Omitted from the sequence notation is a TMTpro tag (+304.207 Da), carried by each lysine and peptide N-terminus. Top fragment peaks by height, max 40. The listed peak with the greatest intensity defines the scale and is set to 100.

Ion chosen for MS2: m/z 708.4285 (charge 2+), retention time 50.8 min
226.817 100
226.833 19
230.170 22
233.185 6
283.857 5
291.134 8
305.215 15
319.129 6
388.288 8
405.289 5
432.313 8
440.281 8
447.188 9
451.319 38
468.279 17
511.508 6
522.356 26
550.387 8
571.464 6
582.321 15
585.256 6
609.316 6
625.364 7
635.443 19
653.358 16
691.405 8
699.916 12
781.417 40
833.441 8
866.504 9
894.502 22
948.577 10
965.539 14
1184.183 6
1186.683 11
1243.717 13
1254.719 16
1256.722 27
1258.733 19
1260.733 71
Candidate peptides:
1. YNAQLAK, firm, 99%
Modified residues: only the fixed ones; Molecular formula: C52[13C]14H108N12[15N]4O17; Matched intensity: 40%; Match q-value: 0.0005; Precursor neutral mass: 1414.842 Da; Residues the ladder does not order: none
Ions assigned:
ion	m/z
intact tag	305.215
a1	440.281
y1	451.319
b1	468.279
y2	522.356
b2	582.321
a3	625.364
y3	635.443
b3	653.358
precursor-17^2+	699.916
b4	781.417
a5	866.504
b5	894.502
y6	948.577
b6	965.539

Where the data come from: For digestion, trypsin was used. MS instrument: Orbitrap Fusion Lumos.